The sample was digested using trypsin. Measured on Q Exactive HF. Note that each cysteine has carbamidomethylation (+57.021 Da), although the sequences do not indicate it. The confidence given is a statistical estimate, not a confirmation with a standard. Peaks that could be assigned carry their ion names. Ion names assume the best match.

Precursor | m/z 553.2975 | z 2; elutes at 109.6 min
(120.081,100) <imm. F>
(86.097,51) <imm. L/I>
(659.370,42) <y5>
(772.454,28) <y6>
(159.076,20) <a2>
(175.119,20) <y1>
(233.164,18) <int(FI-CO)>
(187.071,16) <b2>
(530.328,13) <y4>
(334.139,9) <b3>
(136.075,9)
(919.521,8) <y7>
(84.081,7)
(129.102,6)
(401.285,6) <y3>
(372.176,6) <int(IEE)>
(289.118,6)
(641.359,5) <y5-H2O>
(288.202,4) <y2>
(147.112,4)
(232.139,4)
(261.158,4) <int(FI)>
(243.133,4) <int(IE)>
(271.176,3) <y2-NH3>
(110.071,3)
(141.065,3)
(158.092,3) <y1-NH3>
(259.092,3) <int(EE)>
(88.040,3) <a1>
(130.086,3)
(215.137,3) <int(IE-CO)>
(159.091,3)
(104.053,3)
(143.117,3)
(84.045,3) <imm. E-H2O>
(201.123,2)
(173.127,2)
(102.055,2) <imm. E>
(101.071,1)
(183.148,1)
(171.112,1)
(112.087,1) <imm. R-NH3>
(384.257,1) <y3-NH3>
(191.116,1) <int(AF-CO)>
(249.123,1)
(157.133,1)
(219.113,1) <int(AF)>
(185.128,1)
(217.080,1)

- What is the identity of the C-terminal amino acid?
  Arginine, i.e. R.

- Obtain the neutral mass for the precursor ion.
  Computed: 1104.580 Da. Method: (m/z − 1.00728) × 2.

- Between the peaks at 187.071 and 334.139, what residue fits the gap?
  The distance between the peaks is 147.068, which fits the residue mass of phenylalanine (F), 147.068.

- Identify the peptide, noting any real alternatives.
  DAFIEELLR
Confidence: firm

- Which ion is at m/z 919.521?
  What appears at m/z 919.521 is y7, namely the last 7 residues (FIEELLR), charge 1+.

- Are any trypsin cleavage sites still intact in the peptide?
  None were missed.

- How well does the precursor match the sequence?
  -1.0 ppm, based on a calculated m/z of 553.2980.